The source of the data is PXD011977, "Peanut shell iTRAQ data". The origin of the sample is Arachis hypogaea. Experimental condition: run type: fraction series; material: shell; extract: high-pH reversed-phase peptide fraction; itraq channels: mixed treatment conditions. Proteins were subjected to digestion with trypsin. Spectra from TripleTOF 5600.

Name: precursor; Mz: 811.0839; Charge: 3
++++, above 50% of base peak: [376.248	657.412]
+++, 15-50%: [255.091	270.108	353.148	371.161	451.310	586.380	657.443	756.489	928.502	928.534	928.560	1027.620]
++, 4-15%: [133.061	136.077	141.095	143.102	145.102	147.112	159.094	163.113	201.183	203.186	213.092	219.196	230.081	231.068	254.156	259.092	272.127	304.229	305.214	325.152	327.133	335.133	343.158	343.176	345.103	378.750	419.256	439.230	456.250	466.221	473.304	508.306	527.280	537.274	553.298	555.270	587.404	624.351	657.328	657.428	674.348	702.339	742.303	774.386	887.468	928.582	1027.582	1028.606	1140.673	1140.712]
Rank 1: (itraq8)-APIAVGDVIPDGTLAFLDNDN (good, 90%)
Monoisotopic mass: 2430.2585 Da | Precursor mass error: -11.8 ppm | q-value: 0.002 | Precursor neutral mass: 2430.230 Da | Termini: one end was not made by the enzyme
Peak labels:
  376.248 b1
  928.534 b7
  586.380 b3
  756.489 b5
  270.108 int. PDG
  1027.620 b8
  230.081 y2-18
  657.428 b4
  343.158 int. LDN
  305.214 cleaved tag
  1140.712 b9
  553.298 int. PIAVGD
  133.061 y1
  345.103 y3-17
  473.304 b2